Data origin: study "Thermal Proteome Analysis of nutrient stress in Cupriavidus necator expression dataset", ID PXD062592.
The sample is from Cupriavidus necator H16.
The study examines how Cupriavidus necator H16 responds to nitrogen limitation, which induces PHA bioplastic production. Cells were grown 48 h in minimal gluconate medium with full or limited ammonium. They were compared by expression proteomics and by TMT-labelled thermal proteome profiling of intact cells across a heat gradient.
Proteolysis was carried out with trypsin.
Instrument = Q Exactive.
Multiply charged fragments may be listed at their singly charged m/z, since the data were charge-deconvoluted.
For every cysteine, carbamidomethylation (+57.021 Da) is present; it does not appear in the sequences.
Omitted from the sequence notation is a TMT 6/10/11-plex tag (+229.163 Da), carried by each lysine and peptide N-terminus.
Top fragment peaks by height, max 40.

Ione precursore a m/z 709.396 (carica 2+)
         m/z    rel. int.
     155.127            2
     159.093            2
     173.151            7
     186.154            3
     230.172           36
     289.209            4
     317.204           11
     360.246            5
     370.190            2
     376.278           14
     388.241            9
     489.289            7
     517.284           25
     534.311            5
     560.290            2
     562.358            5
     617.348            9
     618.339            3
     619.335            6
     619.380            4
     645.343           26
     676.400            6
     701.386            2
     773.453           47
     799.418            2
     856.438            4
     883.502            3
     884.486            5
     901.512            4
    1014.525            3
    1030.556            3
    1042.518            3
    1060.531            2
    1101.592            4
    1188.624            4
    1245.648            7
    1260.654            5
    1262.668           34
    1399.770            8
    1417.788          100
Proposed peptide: SAEQPGGWK
Confidence: very strong
Modified residues: only the fixed ones; Chemical formula: C58[13C]8H102N14[15N]2O18; Theoretical neutral mass: 1416.7767 Da; Backbone bonds with an ion: 8 of 8; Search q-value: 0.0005; Neutral mass: 1416.777 Da; Residues whose order the peaks leave open: none
Peak annotations: imm. W at 159.093, whole tag at 230.172, a1 at 289.209, b1 at 317.204, a2 at 360.246, y1 at 376.278, b2 at 388.241, a3 at 489.289, b3 at 517.284, y2 at 562.358, a4 at 617.348, y3 at 619.380, b4 at 645.343, y4 at 676.400, y5 at 773.453, b6 at 799.418, b7 at 856.438, y6-NH3 at 884.486, y6 at 901.512, a8 at 1014.525, y7 at 1030.556, b8 at 1042.518, y8 at 1101.592, precursor at 1417.788